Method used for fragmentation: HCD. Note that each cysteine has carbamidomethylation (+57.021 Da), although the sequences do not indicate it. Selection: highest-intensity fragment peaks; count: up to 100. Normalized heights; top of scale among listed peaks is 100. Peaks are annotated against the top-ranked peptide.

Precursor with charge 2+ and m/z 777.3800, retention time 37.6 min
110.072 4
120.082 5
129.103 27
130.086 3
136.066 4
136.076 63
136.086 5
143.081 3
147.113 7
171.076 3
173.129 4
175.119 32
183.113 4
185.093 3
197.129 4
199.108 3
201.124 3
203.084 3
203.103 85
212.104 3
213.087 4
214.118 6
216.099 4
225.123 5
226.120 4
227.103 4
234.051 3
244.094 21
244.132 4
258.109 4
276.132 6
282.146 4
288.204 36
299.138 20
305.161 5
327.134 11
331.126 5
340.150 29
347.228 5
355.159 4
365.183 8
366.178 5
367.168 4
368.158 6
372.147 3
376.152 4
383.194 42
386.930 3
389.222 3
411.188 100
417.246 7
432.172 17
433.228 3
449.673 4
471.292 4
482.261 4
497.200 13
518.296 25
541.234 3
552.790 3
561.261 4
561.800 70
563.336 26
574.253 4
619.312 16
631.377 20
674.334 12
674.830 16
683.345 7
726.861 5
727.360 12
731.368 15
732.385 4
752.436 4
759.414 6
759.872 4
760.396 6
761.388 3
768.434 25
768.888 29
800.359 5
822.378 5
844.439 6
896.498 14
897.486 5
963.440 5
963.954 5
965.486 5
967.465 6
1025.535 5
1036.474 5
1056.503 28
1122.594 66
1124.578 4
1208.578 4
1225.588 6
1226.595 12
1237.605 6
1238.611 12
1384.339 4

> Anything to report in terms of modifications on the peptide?
Negative.

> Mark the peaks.
y1 +R = 175.12; y2 +L = 288.20; y3 +E = 417.25; y4 +T = 518.30; y5 +L = 631.38; y6 +H = 768.43; y7 +Q = 896.50; y8 +E = 1025.54; y9 +P = 1122.59; y9^2 = 561.80; y10 +D = 1237.61; y10^2 = 619.31; y11^2 +Q = 683.35; y12^2 +S = 726.86; b4 = 432.17; b9 = 1036.47; y9-H2O^2 = 552.79; y11-H2O^2 = 674.33; y11-NH3^2 = 674.83; b2-H2O = 171.08; b3-H2O = 299.14; internal SQD = 331.13; internal PEQ = 355.16; imm(H) = 110.07

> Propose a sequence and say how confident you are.
#1 TSQDPEQHLTELR | 99%